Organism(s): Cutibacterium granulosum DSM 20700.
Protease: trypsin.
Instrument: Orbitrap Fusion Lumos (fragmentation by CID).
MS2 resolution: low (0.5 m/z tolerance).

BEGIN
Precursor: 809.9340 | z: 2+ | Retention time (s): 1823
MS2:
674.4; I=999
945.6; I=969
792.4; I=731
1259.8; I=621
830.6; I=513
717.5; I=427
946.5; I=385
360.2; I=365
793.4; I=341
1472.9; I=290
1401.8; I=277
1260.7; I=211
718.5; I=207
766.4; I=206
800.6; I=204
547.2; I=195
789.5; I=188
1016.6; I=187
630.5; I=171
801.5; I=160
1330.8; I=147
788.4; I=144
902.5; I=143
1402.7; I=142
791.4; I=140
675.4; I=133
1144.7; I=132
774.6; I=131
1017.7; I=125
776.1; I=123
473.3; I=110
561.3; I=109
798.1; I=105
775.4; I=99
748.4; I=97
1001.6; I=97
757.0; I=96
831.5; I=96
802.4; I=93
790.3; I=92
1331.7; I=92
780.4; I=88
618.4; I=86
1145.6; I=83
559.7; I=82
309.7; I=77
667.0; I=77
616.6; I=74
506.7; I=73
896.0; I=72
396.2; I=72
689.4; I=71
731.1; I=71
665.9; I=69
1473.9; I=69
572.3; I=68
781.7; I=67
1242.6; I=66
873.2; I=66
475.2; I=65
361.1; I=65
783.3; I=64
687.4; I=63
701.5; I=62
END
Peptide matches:
  RVYQAVLDAQDAAAK - near certain
Molecular formula: C70H115N21O23
Monoisotopic mass: 1617.8475 Da
Precursor mass error: +3.7 ppm
Matched intensity: 67%
Bonds covered: 11 of 14
Order not fixed by the main ion series: R1-Q4
Explained peaks: 360.2 y4; 475.2 y5; 674.4 y7; 789.5 y8; 902.5 y9; 1001.6 y10; 547.2 b4; 618.4 b5; 717.5 b6; 830.6 b7; 945.6 b8; 1016.6 b9; 1144.7 b10; 1259.8 b11; 630.5 b11 2+; 1330.8 b12; 665.9 b12 2+; 1401.8 b13; 701.5 b13 2+; 1472.9 b14; 1242.6 b11-NH3; 689.4 a6; 361.1 y4 13C; 675.4 y7 13C; 718.5 b6 13C; 790.3 y8 13C; 831.5 b7 13C; 946.5 b8 13C; 1017.7 b9 13C; 1145.6 b10 13C; 1260.7 b11 13C; 1331.7 b12 13C; 1402.7 b13 13C; 1473.9 b14 13C